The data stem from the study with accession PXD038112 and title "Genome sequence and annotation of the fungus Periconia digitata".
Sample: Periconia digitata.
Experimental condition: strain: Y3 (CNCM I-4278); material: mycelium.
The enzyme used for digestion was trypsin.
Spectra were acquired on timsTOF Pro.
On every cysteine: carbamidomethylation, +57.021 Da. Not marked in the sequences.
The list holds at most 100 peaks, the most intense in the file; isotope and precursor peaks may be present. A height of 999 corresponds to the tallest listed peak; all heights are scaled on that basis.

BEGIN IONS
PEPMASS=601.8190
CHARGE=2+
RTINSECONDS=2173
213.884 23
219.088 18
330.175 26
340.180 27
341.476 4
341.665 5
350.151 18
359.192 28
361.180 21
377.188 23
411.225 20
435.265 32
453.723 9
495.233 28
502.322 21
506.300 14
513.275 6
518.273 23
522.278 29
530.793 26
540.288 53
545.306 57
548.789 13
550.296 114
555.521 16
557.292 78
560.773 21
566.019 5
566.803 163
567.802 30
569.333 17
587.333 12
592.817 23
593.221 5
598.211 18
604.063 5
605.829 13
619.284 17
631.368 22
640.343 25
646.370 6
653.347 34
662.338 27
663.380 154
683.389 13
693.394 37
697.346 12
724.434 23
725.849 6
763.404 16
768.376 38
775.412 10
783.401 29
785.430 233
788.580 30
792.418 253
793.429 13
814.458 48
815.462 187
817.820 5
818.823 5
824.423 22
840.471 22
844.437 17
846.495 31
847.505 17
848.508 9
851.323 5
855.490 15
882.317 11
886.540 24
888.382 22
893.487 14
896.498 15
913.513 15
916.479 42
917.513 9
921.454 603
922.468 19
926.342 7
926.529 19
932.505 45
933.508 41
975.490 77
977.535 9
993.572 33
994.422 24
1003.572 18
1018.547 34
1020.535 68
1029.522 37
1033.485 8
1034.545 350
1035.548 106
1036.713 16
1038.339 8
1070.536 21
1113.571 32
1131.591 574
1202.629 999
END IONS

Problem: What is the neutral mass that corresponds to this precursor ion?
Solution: The calculation (m/z − 1.00728) × 2 returns 1201.623 Da.

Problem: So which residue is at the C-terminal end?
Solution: Arginine, i.e. R.

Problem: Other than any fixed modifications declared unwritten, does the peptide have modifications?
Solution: No modification to report.

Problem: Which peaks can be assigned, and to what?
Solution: b4 = 411.225 | y3 = 435.265 | y4 = 550.296 | y9-H2O^2 = 557.292 | precursor-H2O^2 = 592.817 | b6 = 653.347 | y5 = 663.380 | b7 = 768.376 | y6 = 792.418 | y7 = 921.454 | y8 = 1034.545 | y8 isotope = 1035.548 | y9-H2O = 1113.571 | y9 = 1131.591 | precursor = 1202.629

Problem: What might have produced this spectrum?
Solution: APLEELDFLR (firm)